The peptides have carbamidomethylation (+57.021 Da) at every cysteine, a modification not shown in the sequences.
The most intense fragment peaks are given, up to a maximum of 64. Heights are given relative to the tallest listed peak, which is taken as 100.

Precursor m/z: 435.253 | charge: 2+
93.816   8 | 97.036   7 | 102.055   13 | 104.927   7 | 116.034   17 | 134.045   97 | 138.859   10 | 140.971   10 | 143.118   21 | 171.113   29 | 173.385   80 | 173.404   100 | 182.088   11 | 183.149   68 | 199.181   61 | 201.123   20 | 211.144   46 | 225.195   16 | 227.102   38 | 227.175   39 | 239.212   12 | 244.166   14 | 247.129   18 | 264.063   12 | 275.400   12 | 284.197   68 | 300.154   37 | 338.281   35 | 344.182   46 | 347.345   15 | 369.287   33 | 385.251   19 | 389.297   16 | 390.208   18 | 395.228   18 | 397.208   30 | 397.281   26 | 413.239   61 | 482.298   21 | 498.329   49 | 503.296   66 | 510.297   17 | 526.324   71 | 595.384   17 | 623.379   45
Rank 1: LLGLEPID [0.99]
Modified residues: none; Elemental formula: C40H68N8O13; Cleavages seen: 6 of 7; Species: Ferrimicrobium acidiphilum; Precursor neutral mass: 868.491 Da; Cleavage: one end was not made by the enzyme; Order taken from the database: none
Fragment ions: y1 +D at 134.045, y2 +I at 247.129, y3 +P at 344.182, b2 +LL at 227.175, b3 +G at 284.197, b4 +L at 397.281, b5 +E at 526.324, b6 +P at 623.379, y1-H2O at 116.034, a2 at 199.181, a4 at 369.287, a5 at 498.329, a6 at 595.384, int GLE at 300.154, int GLEP at 397.208, int LGLE at 413.239, immonium E at 102.055

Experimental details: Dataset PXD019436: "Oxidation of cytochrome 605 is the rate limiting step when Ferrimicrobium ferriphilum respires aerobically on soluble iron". Organism: Ferrimicrobium acidiphilum DSM 19497. Recorded for this sample: run type: fraction series; strain: DSM 19497; material: cells; fraction: basic reverse phase fraction 09. Enzymatic digestion was performed using trypsin. Acquired on Orbitrap Fusion with HCD.